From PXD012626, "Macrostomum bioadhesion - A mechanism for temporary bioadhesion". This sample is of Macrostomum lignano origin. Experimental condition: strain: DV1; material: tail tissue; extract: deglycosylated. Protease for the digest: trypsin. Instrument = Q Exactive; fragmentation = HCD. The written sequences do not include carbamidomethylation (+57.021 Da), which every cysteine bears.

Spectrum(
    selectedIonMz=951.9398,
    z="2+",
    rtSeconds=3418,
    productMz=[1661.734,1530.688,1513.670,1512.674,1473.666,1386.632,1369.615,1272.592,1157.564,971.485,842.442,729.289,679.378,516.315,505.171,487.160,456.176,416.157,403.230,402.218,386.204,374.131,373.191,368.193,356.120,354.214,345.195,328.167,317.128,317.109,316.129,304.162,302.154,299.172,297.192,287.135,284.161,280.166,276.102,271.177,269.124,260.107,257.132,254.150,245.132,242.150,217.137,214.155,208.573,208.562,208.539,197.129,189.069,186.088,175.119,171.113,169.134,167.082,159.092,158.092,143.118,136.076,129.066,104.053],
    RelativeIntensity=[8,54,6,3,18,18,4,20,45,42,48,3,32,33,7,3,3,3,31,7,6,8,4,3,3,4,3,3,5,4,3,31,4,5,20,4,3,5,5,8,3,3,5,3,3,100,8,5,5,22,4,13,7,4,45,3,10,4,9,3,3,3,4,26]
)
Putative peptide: AGLMGSNDWEYYLVER
Assignment confidence: 99%
Mods: none; Elemental formula: C85H123N21O27S; Monoisotopic mass: 1901.8618 Da; Share of listed intensity explained: 81%; Bond coverage: 14 of 15; Measured neutral mass: 1901.865 Da; Stretches of unproven order: A1-G2
Matched peaks: 175.119 [y1], 304.162 [y2], 403.230 [y3], 516.315 [y4], 679.378 [y5], 842.442 [y6], 971.485 [y7], 1157.564 [y8], 1272.592 [y9], 1386.632 [y10], 1473.666 [y11], 1530.688 [y12], 1661.734 [y13], 129.066 [b2], 242.150 [b3], 373.191 [b4], 158.092 [y1-NH3], 287.135 [y2-NH3], 386.204 [y3-NH3], 1369.615 [y10-NH3], 1512.674 [y12-H2O], 1513.670 [y12-NH3], 729.289 [b8-NH3], 214.155 [a3], 345.195 [a4], 143.118 [internal GL-CO], 171.113 [internal GL], 189.069 [internal MG], 217.137 [internal LM-CO], 245.132 [internal LM], 276.102 [internal MGS], 302.154 [internal GLM], 316.129 [internal WE], 317.109 [internal SND], 374.131 [internal GSND], 416.157 [internal NDW], 456.176 [internal EYY], 104.053 [imm M], 136.076 [imm Y], 159.092 [imm W]